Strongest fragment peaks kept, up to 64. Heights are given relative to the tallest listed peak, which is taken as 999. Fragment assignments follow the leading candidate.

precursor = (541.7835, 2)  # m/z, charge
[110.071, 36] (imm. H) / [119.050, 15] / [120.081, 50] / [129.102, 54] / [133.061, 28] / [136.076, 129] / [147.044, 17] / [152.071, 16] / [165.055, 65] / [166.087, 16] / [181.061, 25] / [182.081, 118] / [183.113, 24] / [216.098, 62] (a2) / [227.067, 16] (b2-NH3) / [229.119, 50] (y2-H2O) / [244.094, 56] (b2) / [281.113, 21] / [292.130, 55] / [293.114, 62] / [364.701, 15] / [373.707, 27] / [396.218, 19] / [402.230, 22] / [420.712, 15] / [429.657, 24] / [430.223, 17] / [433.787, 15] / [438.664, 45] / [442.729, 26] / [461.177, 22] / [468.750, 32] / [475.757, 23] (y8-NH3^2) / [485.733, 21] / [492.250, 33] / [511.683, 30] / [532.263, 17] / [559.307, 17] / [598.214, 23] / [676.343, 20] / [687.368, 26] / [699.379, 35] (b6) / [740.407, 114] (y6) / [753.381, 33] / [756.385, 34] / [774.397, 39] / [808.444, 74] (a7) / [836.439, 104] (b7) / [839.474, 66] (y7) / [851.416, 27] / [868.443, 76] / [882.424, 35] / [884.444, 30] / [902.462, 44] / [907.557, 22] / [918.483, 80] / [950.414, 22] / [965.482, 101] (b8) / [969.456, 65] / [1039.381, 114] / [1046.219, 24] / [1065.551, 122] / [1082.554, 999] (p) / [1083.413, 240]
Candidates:
* DQVSRLHEV, 0.99
Mods: none
Molecular formula: C45H75N15O16
Theoretical neutral mass: 1081.5516 Da
Mass error: +0.8 ppm
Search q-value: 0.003
Protein: Terminal nucleotidyltransferase 5C (TENT5C, Q5VWP2)
Residues: 20-28
Organism: Homo sapiens
Measured neutral mass: 1081.552 Da
Residues whose order the peaks leave open: D1-Q2, S4-L6

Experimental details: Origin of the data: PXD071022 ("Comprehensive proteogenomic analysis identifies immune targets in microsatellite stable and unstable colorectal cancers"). Biological source: Homo sapiens. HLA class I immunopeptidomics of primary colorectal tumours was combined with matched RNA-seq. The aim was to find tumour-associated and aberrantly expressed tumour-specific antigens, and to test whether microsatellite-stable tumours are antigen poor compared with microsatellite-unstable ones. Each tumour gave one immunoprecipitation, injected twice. Recorded for this sample: material: primary tumor tissue (colon); clinical group: colorectal adenocarcinoma; extract: HLA class I peptides (W6/32 immunoprecipitation). The peptides were measured without protease digestion. Spectrometer: Orbitrap Ascend.